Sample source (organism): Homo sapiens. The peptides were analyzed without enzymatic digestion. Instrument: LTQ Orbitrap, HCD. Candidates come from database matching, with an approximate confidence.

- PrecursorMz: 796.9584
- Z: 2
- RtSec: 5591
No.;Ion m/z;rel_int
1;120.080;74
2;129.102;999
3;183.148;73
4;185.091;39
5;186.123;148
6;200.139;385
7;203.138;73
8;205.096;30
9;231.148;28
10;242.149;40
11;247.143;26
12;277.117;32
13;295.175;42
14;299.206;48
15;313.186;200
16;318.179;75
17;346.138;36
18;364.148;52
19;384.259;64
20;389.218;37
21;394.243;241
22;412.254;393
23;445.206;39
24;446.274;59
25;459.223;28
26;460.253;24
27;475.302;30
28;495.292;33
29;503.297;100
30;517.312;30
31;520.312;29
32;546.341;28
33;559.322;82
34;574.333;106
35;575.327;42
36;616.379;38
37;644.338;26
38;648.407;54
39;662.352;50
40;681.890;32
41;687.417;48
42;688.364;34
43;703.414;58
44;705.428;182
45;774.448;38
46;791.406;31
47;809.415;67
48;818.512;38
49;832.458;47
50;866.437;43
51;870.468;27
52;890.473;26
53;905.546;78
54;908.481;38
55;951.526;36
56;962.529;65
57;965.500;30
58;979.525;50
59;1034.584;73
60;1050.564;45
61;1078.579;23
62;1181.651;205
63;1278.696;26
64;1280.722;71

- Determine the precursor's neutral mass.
  (m/z − 1.00728) × 2 = 1591.902 Da.

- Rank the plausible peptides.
  (ac)-AAKVFESIGKFGLAL (99%)

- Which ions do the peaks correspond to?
  120.080 -> immonium F | 185.091 -> b2+ | 203.138 -> y2+ | 242.149 -> GLA internal | 295.175 -> b3-H2O+ | 299.206 -> AKV internal | 313.186 -> b3+ | 318.179 -> FGL internal | 346.138 -> FES-H2O internal | 364.148 -> FES internal | 384.259 -> a4+ | 389.218 -> FGLA internal | 394.243 -> b4-H2O+ | 412.254 -> b4+ | 446.274 -> AKVF internal | 520.312 -> y5+ | 559.322 -> b5+ | 648.407 -> y6+ | 688.364 -> b6+ | 705.428 -> y7+ | 818.512 -> y8+ | 870.468 -> b8-H2O+ | 905.546 -> y9+ | 1034.584 -> y10+ | 1181.651 -> y11+ | 1280.722 -> y12+

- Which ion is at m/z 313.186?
  The peak at m/z 313.186 is assigned to b3+, which represents the first 3 residues (AAK), charge 1+.

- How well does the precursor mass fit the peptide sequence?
  Referenced to the computed m/z of 796.9560, the error is +3.1 ppm.

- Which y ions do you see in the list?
  y2, y5, y6, y7, y8, y9, y10, y11 and y12.